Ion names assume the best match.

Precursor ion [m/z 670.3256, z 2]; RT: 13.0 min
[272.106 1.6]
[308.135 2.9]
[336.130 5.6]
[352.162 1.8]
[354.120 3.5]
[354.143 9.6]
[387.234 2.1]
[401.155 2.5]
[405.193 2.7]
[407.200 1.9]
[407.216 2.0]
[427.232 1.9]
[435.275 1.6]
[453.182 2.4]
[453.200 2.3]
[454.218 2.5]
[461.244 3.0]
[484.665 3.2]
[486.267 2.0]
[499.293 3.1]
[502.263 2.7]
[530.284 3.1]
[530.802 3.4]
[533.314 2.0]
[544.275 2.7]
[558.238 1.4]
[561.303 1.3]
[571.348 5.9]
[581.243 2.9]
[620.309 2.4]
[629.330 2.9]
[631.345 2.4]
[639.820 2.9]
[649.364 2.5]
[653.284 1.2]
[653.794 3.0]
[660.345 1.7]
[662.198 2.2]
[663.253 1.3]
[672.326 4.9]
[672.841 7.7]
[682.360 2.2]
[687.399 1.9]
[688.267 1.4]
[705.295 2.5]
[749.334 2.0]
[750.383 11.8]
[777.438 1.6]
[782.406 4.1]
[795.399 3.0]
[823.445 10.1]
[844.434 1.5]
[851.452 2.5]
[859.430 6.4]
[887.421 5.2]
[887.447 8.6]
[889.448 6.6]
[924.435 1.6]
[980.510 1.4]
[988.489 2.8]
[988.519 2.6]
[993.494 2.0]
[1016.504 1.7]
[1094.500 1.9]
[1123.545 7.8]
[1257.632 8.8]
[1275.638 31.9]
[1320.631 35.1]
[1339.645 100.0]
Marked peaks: 336.13 (b3-H2O), 354.14 (b3), 705.30 (b6), 750.38 (y6), 823.45 (y7-CH4SO), 887.45 (y7), 1339.65 (parent)
Putative peptide: ESHVHDVM[+15.9949]ITR
Probability: 90%
Molecular formula: C55H90N18O19S
Monoisotopic mass: 1338.6350 Da
Mass error: +1.2 ppm
Explained intensity: 38%
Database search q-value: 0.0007
Precursor neutral mass: 1338.637 Da

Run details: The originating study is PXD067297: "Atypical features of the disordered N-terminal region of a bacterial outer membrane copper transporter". The origin of the sample is Caulobacter vibrioides NA1000. Sample conditions: strain: NA1000; medium: PYE. Enzyme used for proteolysis: trypsin. The mass spectrometer used for acquisition was timsTOF Pro.